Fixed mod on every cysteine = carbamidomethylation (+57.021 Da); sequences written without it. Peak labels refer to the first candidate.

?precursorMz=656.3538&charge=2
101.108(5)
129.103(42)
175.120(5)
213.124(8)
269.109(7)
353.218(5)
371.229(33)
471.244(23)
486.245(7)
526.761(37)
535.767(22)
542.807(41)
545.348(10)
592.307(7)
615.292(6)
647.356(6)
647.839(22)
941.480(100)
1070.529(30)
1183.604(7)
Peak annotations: a1 at 101.11, y1 at 175.12, b3-H2O at 353.22, b3 at 371.23, y8^2+ at 471.24, y4 at 486.25, y9-H2O^2+ at 526.76, y9^2+ at 535.77, y10^2+ at 592.31, y5 at 615.29, prec-H2O^2+ at 647.36, prec-NH3^2+ at 647.84, y8 at 941.48, y9 at 1070.53, y10 at 1183.60
What it could be:
- KIEPTKESHSR	99%
Modified residues: none
Elemental formula: C55H94N18O19
Precursor mass error: -0.9 ppm
Share of listed intensity explained: 75%
Bond coverage: 6 of 10
Taxon: Nasonia vitripennis

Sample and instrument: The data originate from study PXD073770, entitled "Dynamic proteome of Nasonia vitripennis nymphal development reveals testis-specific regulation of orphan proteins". The specimen is from Nasonia vitripennis. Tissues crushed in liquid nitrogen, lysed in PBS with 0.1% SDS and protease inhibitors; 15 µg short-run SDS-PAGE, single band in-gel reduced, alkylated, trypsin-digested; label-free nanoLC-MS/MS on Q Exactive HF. Protease used: trypsin. The spectra were recorded on Q Exactive HF.